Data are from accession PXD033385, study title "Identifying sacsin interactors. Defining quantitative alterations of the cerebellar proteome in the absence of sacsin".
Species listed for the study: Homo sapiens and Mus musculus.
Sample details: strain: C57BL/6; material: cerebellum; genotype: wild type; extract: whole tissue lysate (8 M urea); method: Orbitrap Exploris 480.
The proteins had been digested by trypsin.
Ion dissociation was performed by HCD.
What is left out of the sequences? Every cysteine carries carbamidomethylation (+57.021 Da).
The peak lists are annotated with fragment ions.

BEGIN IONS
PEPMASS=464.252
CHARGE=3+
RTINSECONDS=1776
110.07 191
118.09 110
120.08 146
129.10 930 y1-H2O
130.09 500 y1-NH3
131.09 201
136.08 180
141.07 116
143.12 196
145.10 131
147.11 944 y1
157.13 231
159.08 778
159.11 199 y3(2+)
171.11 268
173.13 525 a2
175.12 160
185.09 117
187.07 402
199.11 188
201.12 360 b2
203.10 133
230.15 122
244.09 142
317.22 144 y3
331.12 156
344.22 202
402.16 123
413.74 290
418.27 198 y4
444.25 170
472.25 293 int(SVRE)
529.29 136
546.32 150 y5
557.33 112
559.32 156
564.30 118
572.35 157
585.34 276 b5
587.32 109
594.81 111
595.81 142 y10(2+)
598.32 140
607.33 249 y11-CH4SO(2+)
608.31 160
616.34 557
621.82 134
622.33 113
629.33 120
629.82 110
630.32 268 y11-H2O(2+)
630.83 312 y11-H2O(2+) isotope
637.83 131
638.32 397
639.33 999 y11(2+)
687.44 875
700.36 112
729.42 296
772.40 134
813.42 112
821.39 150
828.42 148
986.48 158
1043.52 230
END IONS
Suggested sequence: ISVREP[Oxidation]M[Oxidation]QTGIK - 0.90
Mods: oxidation on P6 and oxidation on M7
Molecular formula: C58H103N17O20S
Calculated monoisotopic mass: 1389.7286 Da
Intensity explained: 40%
Observed mass: 1389.734 Da
Order not shown by the fragments: V3-E5, P6-M7, G10-I11